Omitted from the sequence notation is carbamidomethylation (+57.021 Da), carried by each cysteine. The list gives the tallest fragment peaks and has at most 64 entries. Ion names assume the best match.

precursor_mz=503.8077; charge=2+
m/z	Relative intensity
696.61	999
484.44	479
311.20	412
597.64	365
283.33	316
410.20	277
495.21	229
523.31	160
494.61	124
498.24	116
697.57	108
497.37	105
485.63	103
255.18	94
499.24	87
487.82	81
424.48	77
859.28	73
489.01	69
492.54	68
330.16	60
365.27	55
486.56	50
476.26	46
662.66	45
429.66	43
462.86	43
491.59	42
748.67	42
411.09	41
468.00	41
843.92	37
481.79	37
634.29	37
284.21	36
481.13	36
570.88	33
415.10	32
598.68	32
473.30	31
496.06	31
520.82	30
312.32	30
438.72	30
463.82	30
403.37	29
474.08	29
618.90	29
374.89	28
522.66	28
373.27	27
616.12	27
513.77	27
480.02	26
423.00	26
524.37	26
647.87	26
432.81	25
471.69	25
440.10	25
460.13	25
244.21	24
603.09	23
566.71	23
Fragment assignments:
- 484.44: y4
- 597.64: y5 +L
- 696.61: y6 +V
- 311.20: b2 +YF
- 410.20: b3 +V
- 523.31: b4 +L
- 283.33: a2
- 495.21: precursor-H2O^2+
- 411.09: b3 isotope
- 485.63: y4 isotope
- 524.37: b4 isotope
- 598.68: y5 isotope
- 697.57: y6 isotope
Sequence: YFVLPVIR [strong, 95%]
Chemical formula: C51H79N11O10 | Mass error: -0.3 ppm | Explained intensity: 61% | Bond coverage: 3 of 7 | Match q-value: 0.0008 | Measured neutral mass: 1005.601 Da | Stretches of unproven order: Y1-F2, P5-R8

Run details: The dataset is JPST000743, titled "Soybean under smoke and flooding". Conditions of this sample: organism: Glycine max. Digest: trypsin. Instrument of acquisition: LTQ Orbitrap. Low-resolution MS/MS; allow 0.5 m/z on fragment masses.